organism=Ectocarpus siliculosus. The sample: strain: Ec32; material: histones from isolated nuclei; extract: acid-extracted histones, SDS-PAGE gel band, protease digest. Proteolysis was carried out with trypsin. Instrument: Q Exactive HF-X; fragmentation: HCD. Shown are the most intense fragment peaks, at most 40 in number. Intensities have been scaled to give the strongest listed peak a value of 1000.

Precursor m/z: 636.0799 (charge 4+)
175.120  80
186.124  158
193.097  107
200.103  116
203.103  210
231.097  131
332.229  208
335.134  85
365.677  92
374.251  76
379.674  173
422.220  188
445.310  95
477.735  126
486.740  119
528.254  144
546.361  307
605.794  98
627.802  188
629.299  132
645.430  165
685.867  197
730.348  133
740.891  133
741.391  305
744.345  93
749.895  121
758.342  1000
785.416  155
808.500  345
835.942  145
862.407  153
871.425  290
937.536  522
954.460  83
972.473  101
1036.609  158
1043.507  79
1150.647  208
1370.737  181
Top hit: TEARGNELTAQGYNVEYVTIGKK
Est. probability: 0.99
PTMs: none
Elemental formula: C110H177N31O38
Error: +1.3 ppm
Bond coverage: 15 of 22
Protein match: ATP synthase gamma chain, chloroplastic (ATP, D8LBF0)
Location: 156-178
Order not fixed by the main ion series: T1-E2, A3-N6, G12-Y13, G21-K23
Peaks accounted for: 186.12 = GK internal | 200.10 = AQ internal | 203.10 = a2 | 231.10 = b2 | 332.23 = y3 | 335.13 = GYN internal | 379.67 = b7^2+ | 445.31 = y4 | 477.74 = b9-H2O^2+ | 486.74 = b9^2+ | 546.36 = y5 | 605.79 = b12-H2O^2+ | 629.30 = b6 | 645.43 = y6 | 685.87 = y12^2+ | 730.35 = a7 | 740.89 = y13-H2O^2+ | 741.39 = y13-NH3^2+ | 744.35 = b14-H2O^2+ | 749.90 = y13^2+ | 758.34 = b7 | 785.42 = y14^2+ | 808.50 = y7 | 835.94 = y15^2+ | 871.43 = b8 | 937.54 = y8 | 954.46 = b9-H2O | 972.47 = b9 | 1036.61 = y9 | 1043.51 = b10 | 1150.65 = y10 | 1370.74 = y12